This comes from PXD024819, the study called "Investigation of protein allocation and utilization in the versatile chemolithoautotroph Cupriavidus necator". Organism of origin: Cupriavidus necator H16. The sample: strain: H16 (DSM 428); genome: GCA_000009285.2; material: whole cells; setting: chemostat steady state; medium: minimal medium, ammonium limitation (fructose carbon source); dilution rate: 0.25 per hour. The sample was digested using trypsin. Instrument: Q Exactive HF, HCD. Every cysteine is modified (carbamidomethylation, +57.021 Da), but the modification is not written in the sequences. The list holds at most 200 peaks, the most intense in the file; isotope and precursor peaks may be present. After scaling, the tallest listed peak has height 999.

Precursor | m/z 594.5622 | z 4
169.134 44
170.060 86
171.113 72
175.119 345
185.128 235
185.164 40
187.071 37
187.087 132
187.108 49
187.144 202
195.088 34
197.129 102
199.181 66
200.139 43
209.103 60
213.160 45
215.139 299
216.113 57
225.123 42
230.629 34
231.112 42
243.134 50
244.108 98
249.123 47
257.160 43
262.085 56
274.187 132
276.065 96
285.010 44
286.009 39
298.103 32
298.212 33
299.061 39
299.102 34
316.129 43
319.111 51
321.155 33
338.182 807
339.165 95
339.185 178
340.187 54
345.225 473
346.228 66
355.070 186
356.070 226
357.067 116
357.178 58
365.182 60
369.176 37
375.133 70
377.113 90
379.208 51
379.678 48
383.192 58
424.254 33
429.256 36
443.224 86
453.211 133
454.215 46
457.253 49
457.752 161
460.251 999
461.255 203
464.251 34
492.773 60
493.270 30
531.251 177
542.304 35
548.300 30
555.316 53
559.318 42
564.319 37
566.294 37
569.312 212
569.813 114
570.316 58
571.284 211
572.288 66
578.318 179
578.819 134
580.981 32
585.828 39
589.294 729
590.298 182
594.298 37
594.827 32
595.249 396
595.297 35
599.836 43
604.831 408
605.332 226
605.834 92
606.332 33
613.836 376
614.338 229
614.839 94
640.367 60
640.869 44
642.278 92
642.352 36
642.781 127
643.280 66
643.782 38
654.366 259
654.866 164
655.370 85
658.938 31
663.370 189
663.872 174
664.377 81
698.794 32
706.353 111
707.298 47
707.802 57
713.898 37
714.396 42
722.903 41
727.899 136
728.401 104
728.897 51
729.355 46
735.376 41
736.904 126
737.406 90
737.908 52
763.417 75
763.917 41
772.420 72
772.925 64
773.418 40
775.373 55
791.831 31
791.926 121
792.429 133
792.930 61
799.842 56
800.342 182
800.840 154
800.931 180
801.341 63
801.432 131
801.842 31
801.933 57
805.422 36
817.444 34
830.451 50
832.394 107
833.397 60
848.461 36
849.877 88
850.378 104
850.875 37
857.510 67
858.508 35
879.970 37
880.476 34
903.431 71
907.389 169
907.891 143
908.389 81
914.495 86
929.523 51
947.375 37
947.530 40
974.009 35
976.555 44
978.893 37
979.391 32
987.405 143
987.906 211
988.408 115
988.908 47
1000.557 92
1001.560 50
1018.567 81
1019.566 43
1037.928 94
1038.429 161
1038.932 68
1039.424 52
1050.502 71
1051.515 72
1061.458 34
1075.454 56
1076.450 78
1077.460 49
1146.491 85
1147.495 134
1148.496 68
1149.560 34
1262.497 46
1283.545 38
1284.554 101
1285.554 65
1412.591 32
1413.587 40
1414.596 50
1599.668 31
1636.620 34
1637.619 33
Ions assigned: y1 at 175.119; y2 at 274.187; y3 at 345.225; y4 at 460.251; y4++ at 230.629; y5 at 589.294; y6 at 775.373; y7 at 832.394; y8 at 903.431; y9 at 1050.502; y10 at 1149.560; b2 at 243.134; b3 at 357.178; b7 at 735.376; b8 at 848.461; b9 at 947.530; b10 at 1018.567; b11++ at 578.318; b12++ at 613.836; b13++ at 663.370; b14++ at 736.904; b15++ at 772.420; b16++ at 800.931; y2-NH3 at 257.160; y4-NH3 at 443.224; y5-H2O at 571.284; y6-NH3++ at 379.678; b2-H2O at 225.123; b3-H2O at 339.165; b8-H2O at 830.451; b9-H2O at 929.523; b10-H2O at 1000.557; b11-H2O++ at 569.312; b12-H2O++ at 604.831; b13-H2O++ at 654.366; b14-H2O++ at 727.899; b15-H2O++ at 763.417; b16-H2O++ at 791.926; a2 at 215.139; internal IG at 171.113; internal AI at 185.128; internal IV-CO at 185.164; internal N[Deamidated]A at 187.071; internal GH at 195.088; internal HA at 209.103; internal IV at 213.160; internal GW-CO at 216.113; internal GW at 244.108; internal WE at 316.129; internal IGHA at 379.208; y3 iso1 at 346.228; y4 iso1 at 461.255; b11-H2O++ iso1 at 569.813; b11-H2O++ iso2 at 570.316; y5-H2O iso1 at 572.288; b11++ iso1 at 578.819; y5 iso1 at 590.298; b12-H2O++ iso1 at 605.332; b12-H2O++ iso2 at 605.834; b12-H2O++ iso3 at 606.332; b12++ iso1 at 614.338; b12++ iso2 at 614.839; b13-H2O++ iso1 at 654.866; b13-H2O++ iso2 at 655.370; b13++ iso1 at 663.872; b13++ iso2 at 664.377; b14-H2O++ iso1 at 728.401; b14-H2O++ iso2 at 728.897; b14++ iso1 at 737.406; b14++ iso2 at 737.908; b15-H2O++ iso1 at 763.917; b15++ iso1 at 772.925; b16-H2O++ iso1 at 792.429; b16-H2O++ iso2 at 792.930; b16++ iso1 at 801.432; b16++ iso2 at 801.933; y7 iso1 at 833.397; b10-H2O iso1 at 1001.560; b10 iso1 at 1019.566
Rank 1: ELNIGHAIVAHAVFAGWEN[Deamidated]AVR
Assignment confidence: very high, 99%
Other possibilities: -
Molecular formula: C108H163N31O30; Matched intensity: 53%; Protein match: Pyridoxine 5'-phosphate synthase (pdxJ, Q0K8N6); Observed mass: 2374.220 Da